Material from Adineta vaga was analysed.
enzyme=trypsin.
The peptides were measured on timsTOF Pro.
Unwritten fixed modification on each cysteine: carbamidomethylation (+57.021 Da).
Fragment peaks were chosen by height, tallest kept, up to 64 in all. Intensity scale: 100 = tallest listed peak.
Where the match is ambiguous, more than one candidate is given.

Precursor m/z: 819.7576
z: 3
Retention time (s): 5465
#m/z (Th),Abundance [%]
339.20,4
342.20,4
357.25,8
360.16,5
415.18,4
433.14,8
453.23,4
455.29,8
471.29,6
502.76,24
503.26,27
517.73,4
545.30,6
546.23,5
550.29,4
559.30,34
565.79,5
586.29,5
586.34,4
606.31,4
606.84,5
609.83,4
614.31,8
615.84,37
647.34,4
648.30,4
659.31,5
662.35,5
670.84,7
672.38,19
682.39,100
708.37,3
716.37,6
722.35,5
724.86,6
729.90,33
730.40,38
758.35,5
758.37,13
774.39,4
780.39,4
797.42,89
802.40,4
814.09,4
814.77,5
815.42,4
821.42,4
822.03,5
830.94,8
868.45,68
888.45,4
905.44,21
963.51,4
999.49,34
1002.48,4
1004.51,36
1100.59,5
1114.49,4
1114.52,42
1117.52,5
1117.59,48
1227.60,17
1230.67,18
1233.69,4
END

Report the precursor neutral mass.
2456.251 Da, where the mass equals 3 times (m/z − 1.00728).

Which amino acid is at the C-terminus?
Lysine, K.

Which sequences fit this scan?
EKVNDTAFVIIIDMADPNNPIK - high, 99%

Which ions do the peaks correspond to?
b3-H2O at 339.20 | internal IID at 342.20 | y3 at 357.25 | internal IDM at 360.16 | b8^2 at 453.23 | internal IIID at 455.29 | y4 at 471.29 | b9^2 at 502.76 | b9^2 M+1 at 503.26 | b10-H2O^2 at 550.29 | b10^2 at 559.30 | b5 at 586.29 | b11-H2O^2 at 606.84 | y11^2 at 614.31 | b11^2 at 615.84 | y12^2 at 670.84 | b12^2 at 672.38 | y6 at 682.39 | b13^2 at 729.90 | b13^2 M+1 at 730.40 | b7 at 758.37 | y7-NH3 at 780.39 | y7 at 797.42 | p-NH3^3 at 814.09 | b15^2 at 830.94 | y8 at 868.45 | b16^2 at 888.45 | b8 at 905.44 | y9 at 999.49 | b9 at 1004.51 | y10 at 1114.52 | b10 at 1117.59 | y11 at 1227.60 | b11 at 1230.67

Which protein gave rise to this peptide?
Clathrin heavy chain (EDS130_LOCUS16062, A0A814IJC9, Adineta ricciae), residues 42 to 63 (not unique: other genes encoding it, 8).

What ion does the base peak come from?
The ion y6 accounts for m/z 682.39: the last 6 residues (PNNPIK), charge 1+.

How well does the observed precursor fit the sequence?
Error in ppm: -4.5 (calculated m/z 819.7613).

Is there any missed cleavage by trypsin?
1 altogether: after K2.